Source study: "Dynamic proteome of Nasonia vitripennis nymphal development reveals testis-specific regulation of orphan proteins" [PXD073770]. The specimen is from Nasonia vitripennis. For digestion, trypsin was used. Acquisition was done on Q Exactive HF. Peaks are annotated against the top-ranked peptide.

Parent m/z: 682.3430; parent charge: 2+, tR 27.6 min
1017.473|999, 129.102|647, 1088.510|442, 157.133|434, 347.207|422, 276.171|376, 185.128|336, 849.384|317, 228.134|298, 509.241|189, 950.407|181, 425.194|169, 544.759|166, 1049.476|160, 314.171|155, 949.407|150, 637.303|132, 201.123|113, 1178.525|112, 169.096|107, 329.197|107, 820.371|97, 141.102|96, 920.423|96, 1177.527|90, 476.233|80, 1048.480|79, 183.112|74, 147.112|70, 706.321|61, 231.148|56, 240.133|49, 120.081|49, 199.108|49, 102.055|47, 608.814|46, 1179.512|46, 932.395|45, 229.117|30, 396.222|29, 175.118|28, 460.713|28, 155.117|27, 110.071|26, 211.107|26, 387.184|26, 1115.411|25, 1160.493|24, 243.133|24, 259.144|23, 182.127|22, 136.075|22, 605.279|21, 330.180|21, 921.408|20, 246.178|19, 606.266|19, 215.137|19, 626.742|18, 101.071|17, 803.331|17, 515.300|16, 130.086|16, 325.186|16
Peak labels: 175.118 = y1 +R, 509.241 = y4 +NYG, 637.303 = y5 +Q, 849.384 = y7 +PD, 425.194 = y7++, 920.423 = y8 +A, 460.713 = y8++, 1017.473 = y9 +P, 1088.510 = y10 +A, 544.759 = y10++, 276.171 = b2 +FK, 347.207 = b3 +A, 515.300 = b5 +PA, 259.144 = b2-NH3, 329.197 = b3-H2O, 330.180 = b3-NH3, 476.233 = b9-H2O++, 141.102 = internal AP-CO, 169.096 = internal AP, 240.133 = internal APA, 101.071 = imm(Q), 120.081 = imm(F), 136.075 = imm(Y)
First choice: FKAPAPDQNYGR
ID confidence: 0.99
Modifications: none
Elemental formula: C61H90N18O18
Monoisotopic mass: 1362.6680 Da
Intensity explained: 51%
Residues whose order the peaks leave open: F1-K2, P6-D7, N9-G11
Further peaks fit a co-eluting peptide: ALEVENTEAEEK [z=2] - 147.112 = y1, 185.128 = b2, 314.171 = b3, 605.279 = y5, 706.321 = y6, 820.371 = y7, 949.407 = y8, 1048.480 = y9, 1177.527 = y10